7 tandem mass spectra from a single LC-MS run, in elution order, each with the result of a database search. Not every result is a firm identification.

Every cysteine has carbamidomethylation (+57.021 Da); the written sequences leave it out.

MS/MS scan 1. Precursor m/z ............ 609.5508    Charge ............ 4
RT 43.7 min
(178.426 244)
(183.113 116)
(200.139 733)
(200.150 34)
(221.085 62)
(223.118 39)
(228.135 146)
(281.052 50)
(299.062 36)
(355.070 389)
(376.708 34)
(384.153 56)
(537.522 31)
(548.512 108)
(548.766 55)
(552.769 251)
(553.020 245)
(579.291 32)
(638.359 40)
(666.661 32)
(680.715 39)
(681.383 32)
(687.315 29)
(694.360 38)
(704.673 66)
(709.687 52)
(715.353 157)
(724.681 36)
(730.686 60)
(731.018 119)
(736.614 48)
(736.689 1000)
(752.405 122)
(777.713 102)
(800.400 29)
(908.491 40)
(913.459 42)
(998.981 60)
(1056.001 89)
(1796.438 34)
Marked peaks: y19^3 736.689, a2 200.139, y19^4 552.769, y19^4 iso1 553.020, b2 228.135, y6 752.405, b19^3 iso1 731.018, y18^2 1056.001, y17^2 998.981, b19^3 730.686, PNGD internal 384.153, y5 638.359, y8 908.491, y6^2 376.708
Candidates, best first:
1. NLPNGDFRYTTTM[+15.9949]GVNTYKAR | 90%
PTMs: oxidation on M13; Molecular formula: C105H163N31O34S; Bond coverage: 7 of 20

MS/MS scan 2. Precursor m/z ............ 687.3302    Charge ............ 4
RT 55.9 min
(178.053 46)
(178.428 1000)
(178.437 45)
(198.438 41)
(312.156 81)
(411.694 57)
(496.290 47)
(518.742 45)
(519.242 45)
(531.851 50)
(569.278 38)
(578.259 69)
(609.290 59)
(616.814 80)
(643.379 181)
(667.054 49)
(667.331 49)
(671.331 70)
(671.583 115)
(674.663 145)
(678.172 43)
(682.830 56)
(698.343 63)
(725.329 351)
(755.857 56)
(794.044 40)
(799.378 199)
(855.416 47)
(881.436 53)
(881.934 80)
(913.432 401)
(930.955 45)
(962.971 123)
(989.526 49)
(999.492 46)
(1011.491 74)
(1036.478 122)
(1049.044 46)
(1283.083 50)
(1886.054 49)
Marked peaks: y15^2 913.432, b6 725.329, y13^2 799.378, y17^3 674.663, y16^2 962.971, b9 1036.478, precursor-CH4SO^4 iso1 671.583, PVD internal 312.156, y15-CH4SO^2 iso1 881.934, y10^2 616.814, y17^2 1011.491, precursor-CH4SO^4 671.331, b5 578.259, y11^2 698.343, y15^3 609.290, b7^2 411.694, precursor-H2O^4 682.830, y12^2 755.857, y15-CH4SO^2 881.436, b9^2 iso1 519.242, b9^2 518.742
Candidates, best first:
1. KM[+15.9949]TSNFPVDLSDYPKSLHM[+15.9949]YANR | 90%
PTMs: oxidation on M2 and oxidation on M19; Molecular formula: C120H184N32O38S2; Bond coverage: 9 of 22

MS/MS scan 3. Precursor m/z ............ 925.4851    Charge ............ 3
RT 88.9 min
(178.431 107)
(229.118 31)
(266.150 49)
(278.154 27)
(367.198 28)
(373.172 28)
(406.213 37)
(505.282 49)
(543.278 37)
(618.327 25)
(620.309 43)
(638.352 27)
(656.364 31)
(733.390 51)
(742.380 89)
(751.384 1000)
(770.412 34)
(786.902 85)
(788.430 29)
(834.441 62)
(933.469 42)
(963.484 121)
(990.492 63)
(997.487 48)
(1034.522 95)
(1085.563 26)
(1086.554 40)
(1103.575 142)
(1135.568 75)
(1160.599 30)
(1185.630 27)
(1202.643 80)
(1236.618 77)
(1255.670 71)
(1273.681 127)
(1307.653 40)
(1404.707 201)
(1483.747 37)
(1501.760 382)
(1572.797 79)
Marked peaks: y14^2 751.384, y14 1501.760, y13 1404.707, b11 1103.575, b13 1273.681, y8 963.484, y9 1034.522, y14-H2O^2 742.380, y15^2 786.902, b12 1202.643, y15 1572.797, y11 1236.618, y10 1135.568, b13-H2O 1255.670, b10 990.492, y7 834.441, y6 733.390, APP internal 266.150, y4 505.282, y5 620.309, b9 933.469, y12 1307.653, b11-NH3 1086.554, b6 543.278, y3 406.213, y14-H2O 1483.747, b8 770.412, b7 656.364, b2 229.118, DSVA internal 373.172, y6^2 367.198, b7-H2O 638.352, y2 278.154, b11-H2O 1085.563
Candidates, best first:
1. IDSVAGINYGLVAPPATTAETLDVQMK | 99%
PTMs: none; Molecular formula: C122H200N30O41S; Bond coverage: 21 of 26

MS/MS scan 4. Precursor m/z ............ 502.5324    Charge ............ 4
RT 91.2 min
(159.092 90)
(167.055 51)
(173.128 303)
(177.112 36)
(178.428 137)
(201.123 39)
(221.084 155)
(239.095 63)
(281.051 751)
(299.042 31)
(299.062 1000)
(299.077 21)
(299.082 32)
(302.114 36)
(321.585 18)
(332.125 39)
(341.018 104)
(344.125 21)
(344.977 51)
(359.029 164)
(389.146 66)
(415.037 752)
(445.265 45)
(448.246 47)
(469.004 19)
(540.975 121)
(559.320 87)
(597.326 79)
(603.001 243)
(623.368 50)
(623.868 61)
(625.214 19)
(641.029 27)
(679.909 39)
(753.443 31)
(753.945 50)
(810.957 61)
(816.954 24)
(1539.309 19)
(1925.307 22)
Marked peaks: a2 173.128, y15^3 603.001, y14^3 540.975, imm(W) 159.092, y10^2 559.320, y11^2 iso1 623.868, y14^2 810.957, y13^2 iso1 753.945, y11^2 623.368, y8^2 445.265, y12^2 679.909, b2 201.123, y13^2 753.443
Candidates, best first:
1. SLWDFLKLDVTTSIGRR | 90%
PTMs: none; Molecular formula: C91H147N25O26; Bond coverage: 7 of 16

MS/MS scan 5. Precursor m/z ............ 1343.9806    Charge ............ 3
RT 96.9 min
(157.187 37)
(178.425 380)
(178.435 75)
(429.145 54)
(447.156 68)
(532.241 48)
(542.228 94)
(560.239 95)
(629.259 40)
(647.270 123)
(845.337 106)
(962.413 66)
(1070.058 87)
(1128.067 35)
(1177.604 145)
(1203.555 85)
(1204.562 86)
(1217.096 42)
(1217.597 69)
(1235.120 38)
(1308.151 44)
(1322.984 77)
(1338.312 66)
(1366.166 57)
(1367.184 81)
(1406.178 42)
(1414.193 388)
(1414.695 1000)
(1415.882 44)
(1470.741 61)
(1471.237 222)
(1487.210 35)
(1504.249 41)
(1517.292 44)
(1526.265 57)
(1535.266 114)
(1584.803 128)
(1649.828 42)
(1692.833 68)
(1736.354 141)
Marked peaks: y25^2 iso1 1414.695, y25^2 1414.193, b6 647.270, b8-H2O 845.337, b5 560.239, b5-H2O 542.228, y19^2 1070.058, b11 iso1 1204.562, b11 1203.555, b4 447.156, precursor-NH3^3 1338.312, b9 962.413, y26^2 1470.741, b4-H2O 429.145, a5 532.241, y23^2 1308.151, b6-H2O 629.259
Candidates, best first:
1. [-17.0265]-QSM[+15.9949]TLSSEVQIPDFDVDLGTILRVNDESTEGKTSYR | 60%

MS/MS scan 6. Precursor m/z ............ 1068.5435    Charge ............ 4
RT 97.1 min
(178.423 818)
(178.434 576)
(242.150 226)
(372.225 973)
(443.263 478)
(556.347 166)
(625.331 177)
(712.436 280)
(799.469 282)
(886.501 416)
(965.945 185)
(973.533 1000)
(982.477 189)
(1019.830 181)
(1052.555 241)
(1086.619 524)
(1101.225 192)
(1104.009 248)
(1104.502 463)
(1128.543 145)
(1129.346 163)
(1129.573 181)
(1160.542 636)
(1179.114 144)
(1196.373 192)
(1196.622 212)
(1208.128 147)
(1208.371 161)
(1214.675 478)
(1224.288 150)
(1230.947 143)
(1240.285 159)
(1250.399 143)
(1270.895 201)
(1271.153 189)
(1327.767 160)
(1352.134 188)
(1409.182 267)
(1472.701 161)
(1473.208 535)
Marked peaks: y11 973.533, y4 372.225, b19^2 1160.542, b26^2 iso1 1473.208, y12 1086.619, y13 1214.675, y5 443.263, b18^2 iso1 1104.502, y10 886.501, y9 799.469, y8 712.436, b18^2 1104.009, LQ internal 242.150, b24^2 1352.134, b16^2 965.945, b27^3 1019.830, y6 556.347, b26^2 1472.701, y14 1327.767
Candidates, best first:
1. GSKNDFFLHYIFM[+15.9949]ENAFELPTGAGLQLQISSSGVIAPGAK | 90%
PTMs: oxidation on M13; Molecular formula: C195H296N48O58S; Bond coverage: 14 of 39

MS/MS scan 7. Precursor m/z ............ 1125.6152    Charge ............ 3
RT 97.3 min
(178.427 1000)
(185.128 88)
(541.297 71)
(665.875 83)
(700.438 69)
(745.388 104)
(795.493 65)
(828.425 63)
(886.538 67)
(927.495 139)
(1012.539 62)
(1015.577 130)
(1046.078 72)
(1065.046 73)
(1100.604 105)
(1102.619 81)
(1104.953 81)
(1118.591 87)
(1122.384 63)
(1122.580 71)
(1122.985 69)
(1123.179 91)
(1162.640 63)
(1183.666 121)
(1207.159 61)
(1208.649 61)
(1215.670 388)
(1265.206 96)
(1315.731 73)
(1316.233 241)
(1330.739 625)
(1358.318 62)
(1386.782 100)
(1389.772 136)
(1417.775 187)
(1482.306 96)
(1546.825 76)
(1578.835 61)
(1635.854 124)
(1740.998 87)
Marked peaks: y12 1330.739, y22^2 1215.670, y26^2 1417.775, b9-H2O 927.495, y9 1015.577, y15 1635.854, y22-CH4SO^2 1183.666, b7 745.388, y23^2 1265.206, b2 185.128, y12^2 665.875, y20^2 1102.619, y24^2 1315.731, y19^2 1046.078, b5 541.297, y6 700.438, y8 886.538, b8-H2O 828.425, y10 1162.640, y14 1578.835, y22-NH3^2 1207.159
Candidates, best first:
1. ALVEQGFTVPEIKTILGTM[+15.9949]PAFEVSLQALQK | 90%
PTMs: oxidation on M19; Molecular formula: C154H252N36O46S; Bond coverage: 14 of 30

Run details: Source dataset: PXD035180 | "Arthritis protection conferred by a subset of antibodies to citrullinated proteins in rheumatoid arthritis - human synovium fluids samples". The sample analysed here came from Homo sapiens. The protease used was trypsin. Fragmentation by HCD; spectra measured on Orbitrap Fusion Lumos.